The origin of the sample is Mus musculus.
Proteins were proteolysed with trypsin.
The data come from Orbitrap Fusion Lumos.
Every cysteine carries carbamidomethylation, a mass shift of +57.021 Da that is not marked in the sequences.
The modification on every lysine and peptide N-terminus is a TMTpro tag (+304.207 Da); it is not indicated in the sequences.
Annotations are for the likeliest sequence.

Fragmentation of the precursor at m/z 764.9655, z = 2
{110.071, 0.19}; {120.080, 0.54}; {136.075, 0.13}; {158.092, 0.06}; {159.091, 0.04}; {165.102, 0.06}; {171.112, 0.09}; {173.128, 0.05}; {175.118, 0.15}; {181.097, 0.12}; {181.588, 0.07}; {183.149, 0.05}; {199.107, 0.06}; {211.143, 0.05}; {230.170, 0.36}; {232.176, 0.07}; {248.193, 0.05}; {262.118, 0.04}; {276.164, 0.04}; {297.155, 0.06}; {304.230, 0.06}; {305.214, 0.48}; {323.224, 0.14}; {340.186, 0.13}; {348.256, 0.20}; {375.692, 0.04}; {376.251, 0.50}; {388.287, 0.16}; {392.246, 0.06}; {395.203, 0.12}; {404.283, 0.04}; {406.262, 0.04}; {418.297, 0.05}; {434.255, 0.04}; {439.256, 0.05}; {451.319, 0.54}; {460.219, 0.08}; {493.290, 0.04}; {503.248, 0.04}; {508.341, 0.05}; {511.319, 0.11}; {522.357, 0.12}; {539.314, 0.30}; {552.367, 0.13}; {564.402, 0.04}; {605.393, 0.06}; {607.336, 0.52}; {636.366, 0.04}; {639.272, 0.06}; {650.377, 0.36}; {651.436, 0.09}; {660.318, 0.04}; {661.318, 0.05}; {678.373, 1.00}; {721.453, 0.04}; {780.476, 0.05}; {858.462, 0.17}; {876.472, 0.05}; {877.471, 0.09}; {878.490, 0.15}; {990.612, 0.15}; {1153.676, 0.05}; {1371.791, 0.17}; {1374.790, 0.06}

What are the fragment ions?
451.319 [y1 +K]; 552.367 [y2 +T]; 651.436 [y3 +V]; 780.476 [y4 +E]; 990.612 [y6 +PL]; 1153.676 [y7 +Y]; 376.251 [b1 +A]; 539.314 [b2 +Y]; 636.366 [b3 +P]; 878.490 [b5 +LE]; 348.256 [a1]; 511.319 [a2]; 340.186 [internal-PLE]; 439.256 [internal-PLEV]; 503.248 [internal-YPLE]; 136.075 [immonium Y]; 305.214 [intact tag]

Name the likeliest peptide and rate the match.
AYPLEVTK (0.99)

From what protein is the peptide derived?
General transcription and DNA repair factor IIH helicase subunit XPD (Ercc2, O08811), residues 62 to 69.